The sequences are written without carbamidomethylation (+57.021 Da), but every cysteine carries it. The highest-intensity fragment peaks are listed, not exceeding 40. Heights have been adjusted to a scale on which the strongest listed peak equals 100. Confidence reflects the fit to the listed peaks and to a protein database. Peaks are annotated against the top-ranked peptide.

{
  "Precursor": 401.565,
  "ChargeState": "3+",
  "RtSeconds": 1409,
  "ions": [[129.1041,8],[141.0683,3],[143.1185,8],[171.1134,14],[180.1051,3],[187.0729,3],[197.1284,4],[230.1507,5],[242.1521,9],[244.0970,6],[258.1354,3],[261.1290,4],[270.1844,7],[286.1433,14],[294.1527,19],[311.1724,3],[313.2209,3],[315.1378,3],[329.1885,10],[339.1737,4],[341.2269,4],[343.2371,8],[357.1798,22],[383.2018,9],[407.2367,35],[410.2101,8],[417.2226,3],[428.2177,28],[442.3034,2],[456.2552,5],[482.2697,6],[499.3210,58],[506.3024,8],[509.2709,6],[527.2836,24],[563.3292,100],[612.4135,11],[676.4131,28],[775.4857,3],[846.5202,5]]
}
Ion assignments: 129.1041 y1-H2O, 143.1185 GL-CO internal, 171.1134 GL internal, 187.0729 b2, 230.1507 y2-CH4SO, 242.1521 GLA internal, 244.0970 b3, 261.1290 LM[Oxidation] internal, 270.1844 VIG internal, 286.1433 DGL internal, 294.1527 y2, 339.1737 b4-H2O, 343.2371 y3-CH4SO, 357.1798 b4, 407.2367 y3, 410.2101 b5-H2O, 417.2226 GVLM[Oxidation] internal, 428.2177 b5, 442.3034 y4-CH4SO, 506.3024 y4, 509.2709 b6-H2O, 527.2836 b6, 563.3292 y5, 612.4135 y6-CH4SO, 676.4131 y6, 775.4857 y7, 846.5202 y8
Peptide: ADGLAVIGVLM[Oxidation]K (confidence 0.99)
Modifications: oxidation on M11; Calculated monoisotopic mass: 1201.6740 Da; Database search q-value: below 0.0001; Protein match: Carbonic anhydrase 1 (CA1, P00915); Organism: Homo sapiens

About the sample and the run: Species in the dataset: Homo sapiens and Trypanosoma cruzi cruzi. Mucin homogenised, Con A then albumin/IgG depletion columns, acetone precipitation, EasyPep trypsin digestion; nanoLC on TripleTOF 6600+, pooled DDA runs for spectral library, samples by SWATH DIA. Digest: trypsin. The measurements were made on TripleTOF 6600.